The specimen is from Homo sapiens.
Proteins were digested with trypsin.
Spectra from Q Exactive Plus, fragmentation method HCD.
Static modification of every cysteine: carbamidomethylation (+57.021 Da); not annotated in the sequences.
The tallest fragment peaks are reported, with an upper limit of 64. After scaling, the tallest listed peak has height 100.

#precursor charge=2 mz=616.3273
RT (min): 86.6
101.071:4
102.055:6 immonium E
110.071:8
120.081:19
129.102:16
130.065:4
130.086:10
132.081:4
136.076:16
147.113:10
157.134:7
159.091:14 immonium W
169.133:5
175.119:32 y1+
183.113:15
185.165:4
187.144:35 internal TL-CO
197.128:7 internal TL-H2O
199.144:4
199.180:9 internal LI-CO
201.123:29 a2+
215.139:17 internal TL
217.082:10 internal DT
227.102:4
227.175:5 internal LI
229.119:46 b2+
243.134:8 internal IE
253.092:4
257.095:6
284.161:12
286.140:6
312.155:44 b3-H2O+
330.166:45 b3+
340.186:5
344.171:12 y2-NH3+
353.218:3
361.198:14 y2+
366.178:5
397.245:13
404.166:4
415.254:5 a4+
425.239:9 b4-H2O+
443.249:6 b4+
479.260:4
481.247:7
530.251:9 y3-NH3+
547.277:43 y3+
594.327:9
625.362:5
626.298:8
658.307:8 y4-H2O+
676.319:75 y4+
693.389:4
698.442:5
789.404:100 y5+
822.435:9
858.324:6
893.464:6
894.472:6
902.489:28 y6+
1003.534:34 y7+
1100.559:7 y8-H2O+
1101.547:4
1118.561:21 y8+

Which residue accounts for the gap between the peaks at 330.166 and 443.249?
For a gap of 113.083, the match is leucine or isoleucine (L/I), with residue mass 113.084.

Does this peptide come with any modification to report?
No.

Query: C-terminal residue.
Arginine, i.e. R.

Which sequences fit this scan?
LDTLIEWWR (0.99)

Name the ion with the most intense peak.
That's y5+ at m/z 789.404, in other words the last 5 residues (IEWWR), charge 1+.